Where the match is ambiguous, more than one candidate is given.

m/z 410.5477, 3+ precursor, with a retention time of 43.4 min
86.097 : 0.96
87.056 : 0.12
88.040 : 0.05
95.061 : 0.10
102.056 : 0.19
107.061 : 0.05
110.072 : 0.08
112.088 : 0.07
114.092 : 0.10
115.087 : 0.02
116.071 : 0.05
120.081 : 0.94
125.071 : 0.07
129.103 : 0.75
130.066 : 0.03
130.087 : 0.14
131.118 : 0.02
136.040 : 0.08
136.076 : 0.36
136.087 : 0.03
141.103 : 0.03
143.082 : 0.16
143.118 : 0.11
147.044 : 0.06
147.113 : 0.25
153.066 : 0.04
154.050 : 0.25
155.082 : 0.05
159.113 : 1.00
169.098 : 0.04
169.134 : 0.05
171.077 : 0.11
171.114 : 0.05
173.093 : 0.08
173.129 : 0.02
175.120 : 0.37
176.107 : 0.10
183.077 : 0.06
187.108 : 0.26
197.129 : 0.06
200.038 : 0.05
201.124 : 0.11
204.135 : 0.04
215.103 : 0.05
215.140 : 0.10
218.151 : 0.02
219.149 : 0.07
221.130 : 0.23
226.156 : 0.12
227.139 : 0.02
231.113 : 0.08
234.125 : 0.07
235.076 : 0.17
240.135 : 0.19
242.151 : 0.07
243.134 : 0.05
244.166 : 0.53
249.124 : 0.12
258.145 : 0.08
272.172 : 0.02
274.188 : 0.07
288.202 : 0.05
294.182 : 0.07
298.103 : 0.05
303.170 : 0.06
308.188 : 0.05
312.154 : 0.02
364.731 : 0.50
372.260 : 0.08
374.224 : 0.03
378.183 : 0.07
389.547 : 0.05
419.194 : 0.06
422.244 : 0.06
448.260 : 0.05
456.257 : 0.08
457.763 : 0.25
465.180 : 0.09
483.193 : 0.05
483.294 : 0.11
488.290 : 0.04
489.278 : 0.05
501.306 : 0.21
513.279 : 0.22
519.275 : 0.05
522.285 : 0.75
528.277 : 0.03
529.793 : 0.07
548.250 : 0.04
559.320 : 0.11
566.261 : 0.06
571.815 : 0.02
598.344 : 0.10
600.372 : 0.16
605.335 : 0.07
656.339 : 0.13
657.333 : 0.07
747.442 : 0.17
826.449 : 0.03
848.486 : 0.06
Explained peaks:
147.113,y1
244.166,y2
372.260,y3
501.306,y4
600.372,y5
747.442,y6
374.224,y6 2+
848.486,y7
235.076,b2
483.193,b4
129.103,y1-H2O
130.087,y1-NH3
226.156,y2-H2O
227.139,y2-NH3
483.294,y4-H2O
242.151,y4-H2O 2+
489.278,y8-H2O 2+
171.077,b2-CH4SO
419.194,b4-CH4SO
465.180,b4-H2O
566.261,b5-CH4SO
102.056,immonium E
120.081,immonium F
Peptide candidates:
  SM[Oxidation]FTFVEKPK [0.99]
Calculated mass: 1228.6162 Da | Bond coverage: 8 of 9 | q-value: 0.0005

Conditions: Species in the dataset: Homo sapiens and Mus musculus. Recorded for this sample: material: cortex; genotype: wild type; treatment: immunoprecipitation with anti-CUL3; time: adult; extract: immunoprecipitate. The enzyme used for digestion was trypsin. Acquisition: HCD on Q Exactive.